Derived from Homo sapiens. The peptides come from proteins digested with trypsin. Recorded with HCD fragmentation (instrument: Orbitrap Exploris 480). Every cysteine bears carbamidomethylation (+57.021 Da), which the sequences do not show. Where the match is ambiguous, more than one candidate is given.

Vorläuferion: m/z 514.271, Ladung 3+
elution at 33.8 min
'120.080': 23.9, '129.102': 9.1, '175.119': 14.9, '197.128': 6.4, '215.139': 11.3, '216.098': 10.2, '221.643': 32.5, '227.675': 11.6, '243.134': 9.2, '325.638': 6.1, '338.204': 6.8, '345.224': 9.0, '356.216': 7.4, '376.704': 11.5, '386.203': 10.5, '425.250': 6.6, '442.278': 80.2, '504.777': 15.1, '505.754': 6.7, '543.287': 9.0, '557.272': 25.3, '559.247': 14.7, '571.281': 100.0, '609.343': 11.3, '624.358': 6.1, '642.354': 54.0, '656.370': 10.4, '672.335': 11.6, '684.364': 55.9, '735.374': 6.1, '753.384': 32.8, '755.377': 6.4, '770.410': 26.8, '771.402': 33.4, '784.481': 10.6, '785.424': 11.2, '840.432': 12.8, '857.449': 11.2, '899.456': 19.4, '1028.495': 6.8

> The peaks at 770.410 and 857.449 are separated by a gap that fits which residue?
The residue matching the gap of 87.039 is serine (S), residue mass 87.032.

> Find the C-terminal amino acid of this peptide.
Arginine, written R.

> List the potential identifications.
- RDLGELSQEAPGLR | 99%

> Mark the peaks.
571.281: b5, 442.278: y4, 684.364: b6, 642.354: y6, 771.402: b7, 753.384: b7-H2O, 221.643: y4^2+, 770.410: y7, 899.456: b8, 175.119: y1, 840.432: y8-NH3, 376.704: y7-H2O^2+, 215.139: internal-EL-CO, 857.449: y8, 386.203: b7^2+, 656.370: a6, 216.098: internal-SQ, 243.134: internal-EL, 345.224: y3, 543.287: a5, 1028.495: b9, 505.754: b9-H2O^2+, 425.250: y4-NH3, 624.358: y6-H2O